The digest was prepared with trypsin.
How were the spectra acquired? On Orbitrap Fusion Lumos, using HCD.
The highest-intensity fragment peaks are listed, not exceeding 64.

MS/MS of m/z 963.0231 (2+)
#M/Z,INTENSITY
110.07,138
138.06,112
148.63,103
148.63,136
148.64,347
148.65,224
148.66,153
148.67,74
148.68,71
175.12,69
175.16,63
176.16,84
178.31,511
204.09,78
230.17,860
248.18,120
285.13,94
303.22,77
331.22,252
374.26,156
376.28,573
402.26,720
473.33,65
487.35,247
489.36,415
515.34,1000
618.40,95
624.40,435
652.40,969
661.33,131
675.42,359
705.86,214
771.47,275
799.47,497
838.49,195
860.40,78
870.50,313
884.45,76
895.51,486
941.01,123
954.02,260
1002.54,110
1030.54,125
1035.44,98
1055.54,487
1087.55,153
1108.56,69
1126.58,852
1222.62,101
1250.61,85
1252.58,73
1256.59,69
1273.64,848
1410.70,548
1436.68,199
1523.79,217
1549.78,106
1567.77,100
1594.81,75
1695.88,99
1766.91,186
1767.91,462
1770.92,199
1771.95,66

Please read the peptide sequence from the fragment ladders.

Given a precursor m/z of 963.0231 and a charge of 2+, the neutral mass equals 1924.032 Da.

y ladder as read from the C-terminus, with water plus a proton (19.018) as the base:
y1 376.28: +357.26 = K(+229.16)
y2 489.36: +113.08 = L/I
y3 618.40: +129.04 = E
y4 675.42: +57.02 = G
y5 838.49: +163.07 = Y
y6 895.51: +57.02 = G
y7 1055.54: +160.03 = C(+57.02)
y8 1126.58: +71.04 = A
y9 1273.64: +147.06 = F
y10 1410.70: +137.06 = H
y11 1523.79: +113.09 = L/I
y12 1594.81: +71.02 = A
Gap from the last y ion to MH+: 330.23 = T with the terminal +229.16

b ladder (N-terminus first), start = proton (1.007):
b1 331.22: +330.21 = T with the terminal +229.16
b2 402.26: +71.04 = A
b3 515.34: +113.08 = L/I
b4 652.40: +137.06 = H
b5 799.47: +147.07 = F
b6 870.50: +71.03 = A
b7 1030.54: +160.04 = C(+57.02)
b8 1087.55: +57.01 = G
b9 1250.61: +163.06 = Y
b 1436.68: +186.07 = a gap that could be W, or A + D, or E + G
b 1549.78: +113.10 = L/I
What remains between the final b ion and the whole peptide (MH+, less water)? 357.25 = K(+229.16)

So the match is [+229.1629]-TALHFAC[+57.0215]GYGELK[+229.1629], and its mass works out to 1924.028 Da. These steps cannot tell L from I.

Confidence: near certain
Identified fragments: 110.07 -> imm(H), 230.17 -> tag ion, 285.13 -> HF internal, 303.22 -> a1, 331.22 -> b1, 374.26 -> a2, 376.28 -> y1, 402.26 -> b2, 487.35 -> a3, 489.36 -> y2, 515.34 -> b3, 618.40 -> y3, 624.40 -> a4, 652.40 -> b4, 675.42 -> y4, 705.86 -> y10^2, 771.47 -> a5, 799.47 -> b5, 838.49 -> y5, 870.50 -> b6, 895.51 -> y6, 954.02 -> precursor-18^2, 1002.54 -> a7, 1030.54 -> b7, 1055.54 -> y7, 1087.55 -> b8, 1108.56 -> y8-18, 1126.58 -> y8, 1222.62 -> a9, 1250.61 -> b9, 1273.64 -> y9, 1410.70 -> y10, 1436.68 -> b11, 1523.79 -> y11, 1549.78 -> b12, 1594.81 -> y12